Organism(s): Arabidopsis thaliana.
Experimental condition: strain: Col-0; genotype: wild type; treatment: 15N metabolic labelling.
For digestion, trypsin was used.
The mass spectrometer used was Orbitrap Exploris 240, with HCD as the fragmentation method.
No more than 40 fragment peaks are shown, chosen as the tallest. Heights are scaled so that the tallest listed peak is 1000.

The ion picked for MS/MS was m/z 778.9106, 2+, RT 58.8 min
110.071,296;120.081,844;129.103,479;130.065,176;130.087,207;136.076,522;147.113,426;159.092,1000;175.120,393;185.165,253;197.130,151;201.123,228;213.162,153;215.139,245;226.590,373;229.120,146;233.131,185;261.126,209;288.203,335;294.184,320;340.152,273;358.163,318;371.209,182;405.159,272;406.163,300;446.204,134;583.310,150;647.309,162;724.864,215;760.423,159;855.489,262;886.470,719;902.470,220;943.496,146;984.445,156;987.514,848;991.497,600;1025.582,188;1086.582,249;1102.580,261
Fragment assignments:
ion	m/z
y1	175.120
a2	215.139
y2	288.203
b3-H2O	340.152
b3	358.163
y8	886.470
y9	987.514
y10	1086.582
Candidates:
* EIDLVTPEAVSDLR - 90%
Formula: C67H113N17O25; Calculated monoisotopic mass: 1555.8094 Da; Precursor mass error: -1.7 ppm